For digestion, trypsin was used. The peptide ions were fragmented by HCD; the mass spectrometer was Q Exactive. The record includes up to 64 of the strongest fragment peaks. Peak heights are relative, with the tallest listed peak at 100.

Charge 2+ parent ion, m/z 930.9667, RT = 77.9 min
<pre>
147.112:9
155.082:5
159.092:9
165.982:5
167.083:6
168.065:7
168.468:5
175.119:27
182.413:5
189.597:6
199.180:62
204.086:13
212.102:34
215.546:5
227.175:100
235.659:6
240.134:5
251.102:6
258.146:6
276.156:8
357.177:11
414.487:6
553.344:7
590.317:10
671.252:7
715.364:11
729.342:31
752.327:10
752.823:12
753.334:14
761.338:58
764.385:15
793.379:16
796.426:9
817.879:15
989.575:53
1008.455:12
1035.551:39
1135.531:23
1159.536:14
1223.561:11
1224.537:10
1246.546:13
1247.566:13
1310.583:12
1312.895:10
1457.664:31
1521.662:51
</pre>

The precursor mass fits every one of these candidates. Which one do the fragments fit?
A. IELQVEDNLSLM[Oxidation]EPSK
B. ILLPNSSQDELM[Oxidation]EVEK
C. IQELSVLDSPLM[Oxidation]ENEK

Option B. Counting the matched b and y ions gives 1 for A, 10 for B and 2 for C.

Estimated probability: 0.99
Peak assignments: [(147.112, "y1"), (199.180, "a2"), (212.102, "PN internal"), (227.175, "b2"), (258.146, "y2-H2O"), (276.156, "y2"), (729.342, "y13-CH4SO++"), (752.327, "y13-H2O++"), (752.823, "y13-NH3++"), (761.338, "y13++"), (764.385, "y6"), (817.879, "y14++"), (1008.455, "y8"), (1223.561, "y10"), (1310.583, "y11"), (1457.664, "y13-CH4SO"), (1521.662, "y13")]